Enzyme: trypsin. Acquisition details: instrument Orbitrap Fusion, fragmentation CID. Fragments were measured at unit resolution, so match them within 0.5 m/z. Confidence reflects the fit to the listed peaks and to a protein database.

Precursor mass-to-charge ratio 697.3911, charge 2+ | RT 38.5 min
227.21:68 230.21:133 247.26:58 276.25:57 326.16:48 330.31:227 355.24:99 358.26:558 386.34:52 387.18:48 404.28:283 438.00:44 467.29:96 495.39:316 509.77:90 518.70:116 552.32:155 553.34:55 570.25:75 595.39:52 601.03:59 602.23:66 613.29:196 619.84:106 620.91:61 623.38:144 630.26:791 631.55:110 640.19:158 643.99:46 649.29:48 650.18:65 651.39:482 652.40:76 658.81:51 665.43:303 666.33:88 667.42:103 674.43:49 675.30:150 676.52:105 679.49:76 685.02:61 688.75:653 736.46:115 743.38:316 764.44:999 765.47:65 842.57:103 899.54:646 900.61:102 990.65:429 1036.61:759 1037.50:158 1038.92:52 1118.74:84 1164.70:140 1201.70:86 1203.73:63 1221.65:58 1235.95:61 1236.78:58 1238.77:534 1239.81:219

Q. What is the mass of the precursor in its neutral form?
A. Taking the proton mass 1.00728 off the m/z and then multiplying by 2 gives 1392.768 Da.

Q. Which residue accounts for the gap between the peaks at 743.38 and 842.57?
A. The spacing of 99.19 matches valine (V), whose residue mass is 99.07.

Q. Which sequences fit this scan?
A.
* [TMT6plex]-QHGVIPEQTR 0.99

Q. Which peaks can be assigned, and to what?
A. 276.25 -> y2+ | 404.28 -> y3+ | 630.26 -> y5+ | 743.38 -> y6+ | 842.57 -> y7+ | 899.54 -> y8+ | 1036.61 -> y9+ | 518.70 -> y9++ | 358.26 -> b1+ | 495.39 -> b2+ | 552.32 -> b3+ | 651.39 -> b4+ | 764.44 -> b5+ | 990.65 -> b7+ | 1118.74 -> b8+ | 386.34 -> y3-H2O+ | 613.29 -> y5-NH3+ | 509.77 -> y9-H2O++ | 1201.70 -> b9-H2O+ | 330.31 -> a1+ | 467.29 -> a2+ | 623.38 -> a4+ | 736.46 -> a5+ | 688.75 -> precursor-H2O++ | 553.34 -> b3+ 13C | 652.40 -> b4+ 13C | 765.47 -> b5+ 13C | 900.61 -> y8+ 13C | 1037.50 -> y9+ 13C

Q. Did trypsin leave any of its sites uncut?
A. Missed cleavages: none.

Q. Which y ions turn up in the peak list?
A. y2, y3, y5, y6, y7, y8 and y9.

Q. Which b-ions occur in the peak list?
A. b1, b2, b3, b4, b5, b7 and b8.

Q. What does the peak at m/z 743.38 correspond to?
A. mz=743.38; ion=y6+; description=the last 6 residues (IPEQTR), charge 1+